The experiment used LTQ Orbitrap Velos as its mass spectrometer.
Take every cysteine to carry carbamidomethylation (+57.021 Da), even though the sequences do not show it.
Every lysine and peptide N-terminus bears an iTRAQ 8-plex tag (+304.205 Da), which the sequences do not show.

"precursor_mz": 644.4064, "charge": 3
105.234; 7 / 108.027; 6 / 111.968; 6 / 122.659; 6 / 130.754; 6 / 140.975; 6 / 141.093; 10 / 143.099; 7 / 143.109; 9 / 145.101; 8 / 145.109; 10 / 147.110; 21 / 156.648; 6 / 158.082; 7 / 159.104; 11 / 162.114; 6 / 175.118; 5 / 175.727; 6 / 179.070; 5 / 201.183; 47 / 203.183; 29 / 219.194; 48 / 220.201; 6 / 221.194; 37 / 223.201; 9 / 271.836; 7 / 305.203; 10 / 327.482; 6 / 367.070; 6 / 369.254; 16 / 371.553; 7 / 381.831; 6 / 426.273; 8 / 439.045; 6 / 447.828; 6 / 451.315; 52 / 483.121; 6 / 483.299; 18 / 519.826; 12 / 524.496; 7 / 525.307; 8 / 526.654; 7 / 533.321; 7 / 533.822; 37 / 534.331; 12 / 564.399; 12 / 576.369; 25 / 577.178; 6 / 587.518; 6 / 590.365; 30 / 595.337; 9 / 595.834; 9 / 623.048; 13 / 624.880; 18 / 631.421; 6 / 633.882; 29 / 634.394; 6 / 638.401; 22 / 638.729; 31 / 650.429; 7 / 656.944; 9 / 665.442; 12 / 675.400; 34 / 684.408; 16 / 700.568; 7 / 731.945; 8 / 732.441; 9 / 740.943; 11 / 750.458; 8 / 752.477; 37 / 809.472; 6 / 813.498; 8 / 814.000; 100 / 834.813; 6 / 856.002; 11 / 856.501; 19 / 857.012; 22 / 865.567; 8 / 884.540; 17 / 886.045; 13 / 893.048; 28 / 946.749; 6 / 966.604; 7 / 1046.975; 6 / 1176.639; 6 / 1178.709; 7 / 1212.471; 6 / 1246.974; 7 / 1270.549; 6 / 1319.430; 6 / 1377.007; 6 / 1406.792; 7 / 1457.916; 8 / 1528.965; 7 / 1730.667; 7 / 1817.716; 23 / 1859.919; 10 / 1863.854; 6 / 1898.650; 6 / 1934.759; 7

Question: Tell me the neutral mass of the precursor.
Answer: 1930.197 Da = 3 × (m/z − 1.00728).

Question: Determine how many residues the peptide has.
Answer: It has 10 residues.

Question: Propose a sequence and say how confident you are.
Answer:
#1 KGGNTLSTIK (99%)

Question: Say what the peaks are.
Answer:
451.315: y1
564.399: y2
665.442: y3
752.477: y4
865.567: y5
966.604: y6
369.254: b1²⁺
426.273: b3²⁺
483.299: b4²⁺
533.822: b5²⁺
590.365: b6²⁺
633.882: b7²⁺
684.408: b8²⁺
740.943: b9²⁺
525.307: b5-NH3²⁺
624.880: b7-H2O²⁺
675.400: b8-H2O²⁺
731.945: b9-H2O²⁺
732.441: b9-NH3²⁺
638.401: p-H2O³⁺
638.729: p-NH3³⁺
534.331: b5²⁺ 13C
634.394: b7²⁺ 13C

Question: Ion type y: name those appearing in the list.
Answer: y1, y2, y3, y4, y5 and y6.